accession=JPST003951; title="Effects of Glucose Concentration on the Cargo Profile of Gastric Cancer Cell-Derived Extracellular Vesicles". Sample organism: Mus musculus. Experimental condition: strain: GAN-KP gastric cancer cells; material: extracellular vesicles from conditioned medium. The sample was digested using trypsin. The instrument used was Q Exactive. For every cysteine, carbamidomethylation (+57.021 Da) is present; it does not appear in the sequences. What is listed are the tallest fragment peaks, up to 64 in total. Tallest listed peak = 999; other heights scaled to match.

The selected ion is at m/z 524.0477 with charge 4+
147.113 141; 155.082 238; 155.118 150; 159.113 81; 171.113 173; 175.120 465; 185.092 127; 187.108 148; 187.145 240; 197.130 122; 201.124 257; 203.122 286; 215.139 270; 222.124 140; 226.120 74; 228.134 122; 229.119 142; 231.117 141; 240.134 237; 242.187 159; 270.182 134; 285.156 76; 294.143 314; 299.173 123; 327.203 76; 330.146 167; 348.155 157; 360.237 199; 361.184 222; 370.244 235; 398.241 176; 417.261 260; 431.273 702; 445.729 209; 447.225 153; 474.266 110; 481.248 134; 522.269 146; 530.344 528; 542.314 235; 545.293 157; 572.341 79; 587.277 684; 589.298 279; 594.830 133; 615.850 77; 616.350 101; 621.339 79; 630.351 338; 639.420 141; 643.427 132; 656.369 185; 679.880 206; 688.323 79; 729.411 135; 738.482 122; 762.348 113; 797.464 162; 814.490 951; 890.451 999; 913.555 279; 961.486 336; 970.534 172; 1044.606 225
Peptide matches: {"QKQPGVGPASVMVGNLVAGKR": "confident, 99%"}
Chemical formula: C90H157N29O26S; Calculated mass: 2092.1575 Da; Error: +2.0 ppm; Intensity explained: 34%; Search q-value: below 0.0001; Species: Mus musculus
Peak labels: 175.120 = y1; 360.237 = y3; 431.273 = y4; 530.344 = y5; 643.427 = y6; 814.490 = y8; 913.555 = y9; 1044.606 = y10; 572.341 = y11^2+; 615.850 = y12^2+; 797.464 = y8-NH3; 240.134 = b2-NH3; 522.269 = b5-NH3; 621.339 = b6-NH3; 226.120 = internal GPA; 228.134 = internal VAG; 285.156 = internal GNL; 327.203 = internal NLV; 398.241 = internal NLVA; 616.350 = y12^2+ isotope